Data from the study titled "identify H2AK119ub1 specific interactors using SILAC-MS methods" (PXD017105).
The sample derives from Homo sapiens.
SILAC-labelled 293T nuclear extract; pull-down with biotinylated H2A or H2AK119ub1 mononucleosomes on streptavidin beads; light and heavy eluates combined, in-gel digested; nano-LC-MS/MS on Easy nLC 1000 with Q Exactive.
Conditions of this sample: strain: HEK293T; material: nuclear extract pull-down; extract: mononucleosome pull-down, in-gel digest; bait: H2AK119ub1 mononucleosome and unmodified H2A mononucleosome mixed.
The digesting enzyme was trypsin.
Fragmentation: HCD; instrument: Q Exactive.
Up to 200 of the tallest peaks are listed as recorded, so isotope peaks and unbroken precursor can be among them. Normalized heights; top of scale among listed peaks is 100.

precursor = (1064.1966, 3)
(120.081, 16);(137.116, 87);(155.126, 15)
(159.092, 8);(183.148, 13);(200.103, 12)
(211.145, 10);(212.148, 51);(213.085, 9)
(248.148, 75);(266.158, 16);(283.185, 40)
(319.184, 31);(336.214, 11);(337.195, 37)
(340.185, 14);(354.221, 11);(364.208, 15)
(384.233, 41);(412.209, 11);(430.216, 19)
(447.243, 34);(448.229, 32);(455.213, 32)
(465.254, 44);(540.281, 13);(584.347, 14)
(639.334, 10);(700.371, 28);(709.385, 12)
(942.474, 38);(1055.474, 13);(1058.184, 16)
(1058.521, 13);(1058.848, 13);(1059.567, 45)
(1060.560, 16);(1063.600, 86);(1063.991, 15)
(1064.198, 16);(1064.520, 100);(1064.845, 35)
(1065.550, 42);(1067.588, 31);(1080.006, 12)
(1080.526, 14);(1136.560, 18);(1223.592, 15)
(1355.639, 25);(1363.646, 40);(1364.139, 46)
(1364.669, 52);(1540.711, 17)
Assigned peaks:
imm. F	120.081
y1-H2O	137.116
y1	155.126
PL-CO internal	183.148
AQ internal	200.103
PL internal	211.145
y2	212.148
b2-H2O	248.148
b2	266.158
y3	283.185
b3-H2O	319.184
b3	337.195
PLE internal	340.185
y4	384.233
b4-H2O	447.243
b4-NH3	448.229
PLED internal	455.213
b4	465.254
y10(2+)	540.281
y6	584.347
PLEDLA internal	639.334
prec-H2O(3+)	1058.184
prec-H2O(3+) M+1	1058.521
prec-H2O(3+) M+2	1058.848
prec(3+)	1064.198
y21(2+)	1080.006
y11	1136.560
y12	1223.592
y26(2+)	1363.646
y26(2+) M+1	1364.139
y15	1540.711
Candidates:
* EK(+8.01)AQPLEDLAGFTELSETSGHTQESLTAGK(+8.01) [probable, 90%]
Modified residues: a heavy SILAC label on K2 and a heavy SILAC label on K30
Molecular formula: C123[13C]12H216N32[15N]4O52
Calculated mass: 3189.5648 Da
Share of listed intensity explained: 57%
Cleavages seen: 13 of 29
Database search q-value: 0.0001
Species: Homo sapiens
Precursor neutral mass: 3189.568 Da
Order not shown by the fragments: E1-K2, P5-L9, A10-L15, S16-T18, H21-E24, S25-L26